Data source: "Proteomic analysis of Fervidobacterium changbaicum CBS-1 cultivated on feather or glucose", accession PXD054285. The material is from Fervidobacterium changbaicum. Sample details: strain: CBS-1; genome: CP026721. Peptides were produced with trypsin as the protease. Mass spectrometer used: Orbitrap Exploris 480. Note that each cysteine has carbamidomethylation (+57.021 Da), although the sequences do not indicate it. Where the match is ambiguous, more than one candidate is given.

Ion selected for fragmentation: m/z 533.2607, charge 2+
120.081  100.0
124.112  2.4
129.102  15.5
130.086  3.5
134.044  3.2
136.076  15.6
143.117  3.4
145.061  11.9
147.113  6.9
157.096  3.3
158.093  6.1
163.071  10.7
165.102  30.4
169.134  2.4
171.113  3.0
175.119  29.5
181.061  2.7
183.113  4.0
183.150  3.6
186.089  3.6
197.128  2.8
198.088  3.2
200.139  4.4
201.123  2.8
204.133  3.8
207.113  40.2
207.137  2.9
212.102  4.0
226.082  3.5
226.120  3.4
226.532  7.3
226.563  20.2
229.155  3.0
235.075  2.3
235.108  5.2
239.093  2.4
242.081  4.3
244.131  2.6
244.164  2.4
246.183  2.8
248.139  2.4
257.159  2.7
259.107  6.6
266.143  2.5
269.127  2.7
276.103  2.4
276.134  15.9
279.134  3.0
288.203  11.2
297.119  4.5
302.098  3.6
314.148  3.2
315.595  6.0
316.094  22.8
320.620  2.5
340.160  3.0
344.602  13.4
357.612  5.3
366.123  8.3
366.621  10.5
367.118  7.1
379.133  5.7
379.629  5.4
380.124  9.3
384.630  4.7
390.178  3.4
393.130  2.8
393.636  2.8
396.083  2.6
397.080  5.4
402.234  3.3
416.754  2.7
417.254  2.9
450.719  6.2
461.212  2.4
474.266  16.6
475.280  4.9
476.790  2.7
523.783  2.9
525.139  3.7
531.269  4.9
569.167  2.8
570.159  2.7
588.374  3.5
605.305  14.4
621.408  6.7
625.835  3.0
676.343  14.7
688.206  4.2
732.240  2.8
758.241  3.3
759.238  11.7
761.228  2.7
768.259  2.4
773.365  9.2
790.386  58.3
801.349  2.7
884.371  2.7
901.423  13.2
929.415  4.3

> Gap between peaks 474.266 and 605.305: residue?
Between the peaks lies a gap of 131.039, matching methionine (M), for which the residue mass is 131.040.

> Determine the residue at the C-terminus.
R (arginine).

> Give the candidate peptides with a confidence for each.
FQNAMGELR
Confidence: 0.99
Also possible: none

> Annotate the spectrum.
120.08 [immonium F] | 790.39 [y7] | 175.12 [y1] | 474.27 [y4] | 276.13 [b2] | 676.34 [y6] | 605.31 [y5] | 901.42 [y8-NH3] | 288.20 [y2] | 773.37 [y7-NH3] | 259.11 [b2-NH3] | 450.72 [y8-H2O²⁺] | 158.09 [y1-NH3] | 390.18 [b3] | 314.15 [int. QNA] | 248.14 [a2] | 461.21 [b4]

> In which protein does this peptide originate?
Large ribosomal subunit protein uL29 (rpmC, A0ABX5QSJ6), residues 30 to 38.